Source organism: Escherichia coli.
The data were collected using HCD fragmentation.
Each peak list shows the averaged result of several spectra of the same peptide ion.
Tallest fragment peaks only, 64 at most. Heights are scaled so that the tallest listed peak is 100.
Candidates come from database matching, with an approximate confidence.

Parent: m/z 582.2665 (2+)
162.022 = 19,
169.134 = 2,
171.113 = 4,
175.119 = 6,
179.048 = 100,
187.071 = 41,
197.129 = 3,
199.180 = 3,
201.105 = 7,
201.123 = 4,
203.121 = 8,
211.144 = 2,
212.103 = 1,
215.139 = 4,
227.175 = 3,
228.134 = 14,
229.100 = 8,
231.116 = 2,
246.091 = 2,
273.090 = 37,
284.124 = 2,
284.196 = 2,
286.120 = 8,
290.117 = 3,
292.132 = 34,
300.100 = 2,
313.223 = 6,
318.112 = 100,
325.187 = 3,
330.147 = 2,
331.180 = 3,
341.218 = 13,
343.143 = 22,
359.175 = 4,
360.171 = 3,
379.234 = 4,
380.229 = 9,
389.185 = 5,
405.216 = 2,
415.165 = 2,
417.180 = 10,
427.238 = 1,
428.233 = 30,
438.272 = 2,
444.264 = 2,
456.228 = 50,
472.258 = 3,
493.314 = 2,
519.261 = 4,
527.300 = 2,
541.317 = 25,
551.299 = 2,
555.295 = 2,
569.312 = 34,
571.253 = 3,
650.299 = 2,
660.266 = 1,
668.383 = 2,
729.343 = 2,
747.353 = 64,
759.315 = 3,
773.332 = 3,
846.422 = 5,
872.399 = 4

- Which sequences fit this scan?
  DAMVPMGGLLC(cam) 0.99

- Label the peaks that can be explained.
  169.13 [VP-CO internal] | 171.11 [GL internal] | 179.05 [y1] | 187.07 [b2] | 197.13 [VP internal] | 199.18 [LL-CO internal] | 201.11 [PM-CO internal] | 203.12 [MV-CO internal] | 227.18 [LL internal] | 228.13 [GGL internal] | 229.10 [PM internal] | 231.12 [MV internal] | 246.09 [MGG internal] | 284.20 [GLL internal] | 286.12 [PMG internal] | 290.12 [a3] | 292.13 [y2] | 300.10 [b3-H2O] | 318.11 [b3] | 341.22 [GGLL internal] | 343.14 [PMGG internal] | 359.18 [MGGL internal] | 389.19 [a4] | 405.22 [y3] | 417.18 [b4] | 456.23 [PMGGL internal] | 519.26 [y5] | 569.31 [PMGGLL internal] | 650.30 [y6] | 747.35 [y7] | 759.32 [b8] | 846.42 [y8] | 872.40 [b9]

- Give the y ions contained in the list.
  y1, y2, y3, y5, y6, y7 and y8.

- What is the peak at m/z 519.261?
  m/z 519.261 represents y5, namely the last 5 residues (GGLLC), charge 1+.

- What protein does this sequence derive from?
  Tryptophanase (tnaA, P0A853), residues 271 to 281.

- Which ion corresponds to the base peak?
  m/z 318.112 is assigned as b3, that is, the first 3 residues (DAM), charge 1+.